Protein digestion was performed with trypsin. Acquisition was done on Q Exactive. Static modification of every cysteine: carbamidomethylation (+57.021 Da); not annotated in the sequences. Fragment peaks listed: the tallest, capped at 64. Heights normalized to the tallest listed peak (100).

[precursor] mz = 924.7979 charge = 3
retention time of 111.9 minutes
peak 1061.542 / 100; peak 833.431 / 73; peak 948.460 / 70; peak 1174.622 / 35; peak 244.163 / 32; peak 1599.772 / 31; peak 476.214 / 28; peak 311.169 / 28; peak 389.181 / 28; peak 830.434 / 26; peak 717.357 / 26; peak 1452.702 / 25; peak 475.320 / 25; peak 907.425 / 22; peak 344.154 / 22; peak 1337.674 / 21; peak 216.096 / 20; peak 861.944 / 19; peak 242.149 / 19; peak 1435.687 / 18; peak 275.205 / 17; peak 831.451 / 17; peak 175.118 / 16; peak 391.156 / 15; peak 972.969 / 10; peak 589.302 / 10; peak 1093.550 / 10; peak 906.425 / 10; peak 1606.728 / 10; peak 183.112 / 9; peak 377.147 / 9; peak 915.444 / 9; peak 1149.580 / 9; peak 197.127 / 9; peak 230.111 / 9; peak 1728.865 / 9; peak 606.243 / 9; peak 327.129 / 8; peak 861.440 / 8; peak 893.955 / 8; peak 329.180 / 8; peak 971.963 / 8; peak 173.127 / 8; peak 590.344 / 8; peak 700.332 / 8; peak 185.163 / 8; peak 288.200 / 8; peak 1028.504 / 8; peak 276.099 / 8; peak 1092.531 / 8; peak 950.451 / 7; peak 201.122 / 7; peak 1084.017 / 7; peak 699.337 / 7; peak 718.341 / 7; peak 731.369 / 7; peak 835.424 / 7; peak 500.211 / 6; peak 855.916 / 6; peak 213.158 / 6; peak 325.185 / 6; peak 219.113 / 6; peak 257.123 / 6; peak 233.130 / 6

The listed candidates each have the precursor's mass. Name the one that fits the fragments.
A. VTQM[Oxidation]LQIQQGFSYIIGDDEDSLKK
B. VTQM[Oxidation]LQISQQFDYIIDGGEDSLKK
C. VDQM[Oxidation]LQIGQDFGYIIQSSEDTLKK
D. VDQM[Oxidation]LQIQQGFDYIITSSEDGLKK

The answer is VTQM[Oxidation]LQISQQFDYIIDGGEDSLKK, option B. The b and y ions that match come to 12 for A, 20 for B, 1 for C and 1 for D.

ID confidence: firm, 99%
Labelled peaks: 173.127: a2, 183.112: b2-H2O, 201.122: b2, 216.096: int. SQ, 230.111: int. TQ, 242.149: int. LQ, 257.123: int. QQ, 275.205: y2, 276.099: int. QM[Oxidation], 311.169: b3-H2O, 329.180: b3, 344.154: int. SQQ, 377.147: int. TQM[Oxidation], 389.181: int. QM[Oxidation]L, 391.156: int. QFD, 475.320: y4, 476.214: b4, 589.302: b5, 590.344: y5, 699.337: b6-H2O, 700.332: b6-NH3, 717.357: b6, 718.341: y13-NH3^2, 830.434: b7, 833.431: y8, 855.916: y15-NH3^2, 948.460: y9, 971.963: y17^2, 1028.504: y18^2, 1061.542: y10, 1084.017: y19-NH3^2, 1092.531: y19^2, 1174.622: y11, 1337.674: y12, 1435.687: b12, 1452.702: y13, 1599.772: y14